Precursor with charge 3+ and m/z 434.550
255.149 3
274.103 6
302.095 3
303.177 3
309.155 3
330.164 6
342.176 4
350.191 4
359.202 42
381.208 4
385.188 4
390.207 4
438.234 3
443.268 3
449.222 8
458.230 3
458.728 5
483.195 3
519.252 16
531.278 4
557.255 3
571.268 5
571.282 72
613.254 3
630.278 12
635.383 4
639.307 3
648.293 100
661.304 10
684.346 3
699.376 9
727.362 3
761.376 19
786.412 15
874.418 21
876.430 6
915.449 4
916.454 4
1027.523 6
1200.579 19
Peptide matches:
#1 TGDLESKPDPSR - 0.99
Modifications: none
Chemical formula: C53H88N16O22
Matched intensity: 44%
Backbone bonds with an ion: 7 of 11
Protein's organism: Mus musculus
Peaks accounted for:
359.202 → y3
571.282 → y5
699.376 → y6
350.191 → y6 2+
786.412 → y7
915.449 → y8
458.230 → y8 2+
1200.579 → y11
274.103 → b3
342.176 → y3-NH3
449.222 → y8-H2O 2+
330.164 → internal LES
438.234 → internal KPDP
916.454 → y8 isotope

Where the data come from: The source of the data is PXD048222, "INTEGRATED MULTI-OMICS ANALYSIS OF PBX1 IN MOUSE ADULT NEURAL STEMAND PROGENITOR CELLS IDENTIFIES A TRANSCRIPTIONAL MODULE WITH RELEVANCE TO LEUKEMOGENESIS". Derived from Mus musculus. Protease: trypsin. Note that the instrument was timsTOF Pro 2. Fragment m/z values are singly charged equivalents where a charge could be assigned, and as recorded otherwise.